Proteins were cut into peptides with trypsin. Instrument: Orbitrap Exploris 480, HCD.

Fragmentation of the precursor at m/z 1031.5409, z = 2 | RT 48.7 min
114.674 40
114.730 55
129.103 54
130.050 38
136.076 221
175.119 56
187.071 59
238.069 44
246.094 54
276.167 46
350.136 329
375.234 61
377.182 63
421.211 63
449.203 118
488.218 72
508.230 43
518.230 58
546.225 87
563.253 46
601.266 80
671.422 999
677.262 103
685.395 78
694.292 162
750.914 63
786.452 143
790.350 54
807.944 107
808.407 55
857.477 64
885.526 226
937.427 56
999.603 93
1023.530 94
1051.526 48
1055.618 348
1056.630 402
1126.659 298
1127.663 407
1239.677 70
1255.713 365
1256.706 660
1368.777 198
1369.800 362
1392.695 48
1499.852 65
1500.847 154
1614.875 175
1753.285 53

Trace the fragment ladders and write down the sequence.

Converting the precursor at m/z 1031.5409 (2+) to neutral mass gives 2061.067 Da.

The y ladder begins at 19.018 (water plus a proton) and is read from the C-terminus:
y1 175.119: +156.101 = R
y2 276.167: +101.048 = T
y3 375.234: +99.067 = V
y 671.422: +296.188 = an open gap
y 786.452: +115.030 = D
y 885.526: +99.074 = V
y 1055.618: +170.092 = possibly A + V, or G + L/I
y 1126.659: +71.041 = A
y 1255.713: +129.054 = E
y 1499.852: +244.139 = possibly F + P, or L/I + M
End of the y ladder to MH+: 562.22 = an open gap

b ions, from the N-terminus, starting at a proton (1.007):
b 187.071: +186.064 = possibly W, or A + D, or E + G
b 350.136: +163.065 = Y
b 449.203: +99.067 = V
b 563.253: +114.050 = N
b 694.292: +131.039 = M

Given the precursor mass, the b ion at 694.292 and the y ion at 1255.713 break bonds that are 113.08 apart: L/I

That gives {186.064}YVNMLEA{170.092}VD{296.188}VTR; these steps do not settle the rest. Leu and Ile weigh the same, so both are written L.

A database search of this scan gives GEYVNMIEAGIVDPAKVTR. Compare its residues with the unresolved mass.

186.064 Da is GE, whose residues add up to 186.064.
170.092 Da is GI, whose residues add up to 170.106.
296.188 Da is PAK, whose residues add up to 296.185.
Peptide mass: 2061.056 Da (calculated).

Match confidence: confident, 99%
Identified fragments: 175.119 is y1 +R, 276.167 is y2 +T, 375.234 is y3 +V, 671.422 is y6 +PAK, 786.452 is y7 +D, 885.526 is y8 +V, 1055.618 is y10 +GI, 1126.659 is y11 +A, 1255.713 is y12 +E, 1368.777 is y13 +I, 1499.852 is y14 +M, 187.071 is b2 +GE, 350.136 is b3 +Y, 449.203 is b4 +V, 563.253 is b5 +N, 694.292 is b6 +M, 546.225 is b5-NH3, 677.262 is b6-NH3, 790.350 is b7-NH3, 421.211 is a4, 246.094 is int(NM), 377.182 is int(YVN), 488.218 is int(NMIE), 136.076 is imm. Y, 1056.630 is y10 M+1, 1127.663 is y11 M+1